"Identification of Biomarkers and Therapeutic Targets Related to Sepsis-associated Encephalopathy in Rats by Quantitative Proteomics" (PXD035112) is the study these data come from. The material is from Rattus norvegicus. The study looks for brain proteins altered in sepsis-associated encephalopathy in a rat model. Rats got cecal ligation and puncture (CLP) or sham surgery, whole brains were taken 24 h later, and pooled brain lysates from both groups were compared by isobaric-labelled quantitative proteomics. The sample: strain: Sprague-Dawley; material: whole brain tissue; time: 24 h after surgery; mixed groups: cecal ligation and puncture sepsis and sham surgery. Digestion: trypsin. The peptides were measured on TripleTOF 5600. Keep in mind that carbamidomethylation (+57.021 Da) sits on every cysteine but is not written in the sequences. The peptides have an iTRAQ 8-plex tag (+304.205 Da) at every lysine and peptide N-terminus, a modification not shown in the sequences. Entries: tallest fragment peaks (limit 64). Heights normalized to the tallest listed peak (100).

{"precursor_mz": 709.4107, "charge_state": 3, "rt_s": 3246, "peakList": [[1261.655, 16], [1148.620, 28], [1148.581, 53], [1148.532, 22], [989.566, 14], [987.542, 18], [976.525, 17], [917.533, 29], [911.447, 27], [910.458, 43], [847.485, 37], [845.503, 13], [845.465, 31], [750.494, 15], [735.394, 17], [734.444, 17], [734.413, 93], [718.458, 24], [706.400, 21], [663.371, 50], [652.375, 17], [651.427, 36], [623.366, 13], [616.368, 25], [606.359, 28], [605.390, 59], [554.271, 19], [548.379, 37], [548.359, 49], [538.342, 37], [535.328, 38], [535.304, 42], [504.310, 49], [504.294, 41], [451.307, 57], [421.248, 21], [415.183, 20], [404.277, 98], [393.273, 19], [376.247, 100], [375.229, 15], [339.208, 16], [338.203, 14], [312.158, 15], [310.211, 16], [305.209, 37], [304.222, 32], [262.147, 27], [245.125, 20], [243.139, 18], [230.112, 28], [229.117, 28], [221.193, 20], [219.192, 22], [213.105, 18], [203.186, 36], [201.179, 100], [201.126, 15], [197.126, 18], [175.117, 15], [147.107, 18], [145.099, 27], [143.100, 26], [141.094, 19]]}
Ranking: {"VMAGALEGDIFIGPK": "weak, 50%", "VMAGALEGDLFIGPK": "weak, 50%"}
Precursor neutral mass: 2125.210 Da
Interpreted peaks (best match):
305.209  cleaved tag
404.277  b1
451.307  y1
535.328  b2
548.379  y2
605.390  y3
606.359  b3
663.371  b4
718.458  y4
734.413  b5
847.485  b6
976.525  b7
1148.581  b9
1261.655  b10